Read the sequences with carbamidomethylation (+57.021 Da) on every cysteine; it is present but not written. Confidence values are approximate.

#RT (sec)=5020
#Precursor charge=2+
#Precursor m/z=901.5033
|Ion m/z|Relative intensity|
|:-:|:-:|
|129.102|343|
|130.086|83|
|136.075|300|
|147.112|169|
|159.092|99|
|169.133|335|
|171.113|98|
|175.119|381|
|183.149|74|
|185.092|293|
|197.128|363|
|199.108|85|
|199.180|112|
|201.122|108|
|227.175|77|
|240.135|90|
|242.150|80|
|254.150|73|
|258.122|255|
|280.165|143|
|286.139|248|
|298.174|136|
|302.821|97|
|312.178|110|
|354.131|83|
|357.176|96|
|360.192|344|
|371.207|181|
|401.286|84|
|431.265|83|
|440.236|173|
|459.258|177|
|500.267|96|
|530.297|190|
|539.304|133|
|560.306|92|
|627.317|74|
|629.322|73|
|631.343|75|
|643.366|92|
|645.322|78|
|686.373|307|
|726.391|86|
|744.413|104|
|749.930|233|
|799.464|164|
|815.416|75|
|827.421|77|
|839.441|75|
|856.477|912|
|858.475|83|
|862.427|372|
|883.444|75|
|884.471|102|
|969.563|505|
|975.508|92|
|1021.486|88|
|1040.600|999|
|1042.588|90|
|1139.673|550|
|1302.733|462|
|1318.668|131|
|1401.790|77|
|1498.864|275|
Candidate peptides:
  TTTPVYVALGIFVQHR - 99%
Chemical formula: C84H132N22O22
Monoisotopic mass: 1800.9887 Da
Precursor error: +1.9 ppm
Matched intensity: 68%
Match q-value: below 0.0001
Protein: 5'-AMP-activated protein kinase subunit gamma-1 (Prkag1, O54950)
Protein positions: 208-223
Peaks accounted for: 136.075: imm Y; 169.133: PV-CO internal; 171.113: VA internal; 175.119: y1+; 185.092: b2-H2O+; 197.128: PV internal; 199.108: TP internal; 242.150: ALG internal; 280.165: TPV-H2O internal; 286.139: b3-H2O+; 298.174: TPV internal; 312.178: y2+; 360.192: PVY internal; 431.265: LGIF internal; 440.236: y3+; 459.258: PVYV internal; 500.267: b5+; 530.297: PVYVA internal; 539.304: y4+; 645.322: b6-H2O+; 686.373: y5+; 749.930: y13++; 799.464: y6+; 856.477: y7+; 969.563: y8+; 1040.600: y9+; 1139.673: y10+; 1302.733: y11+; 1401.790: y12+; 1498.864: y13+

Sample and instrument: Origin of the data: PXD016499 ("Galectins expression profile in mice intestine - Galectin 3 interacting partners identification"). Sampled organism(s): Mus musculus. Jejunum enterocyte lysates (Triton X-100/NP40); lactose-agarose pull-down with on-bead trypsin/LysC digestion, or Gal3-His Ni-NTA pull-down, SDS-PAGE band, in-gel digestion, StageTip desalting; nanoLC-MS/MS on Q Exactive HF-X or Orbitrap Fusion. Sample details: strain: C57BL/6; material: jejunum enterocytes. Proteolysis was carried out with trypsin. Precursor fragmentation: HCD.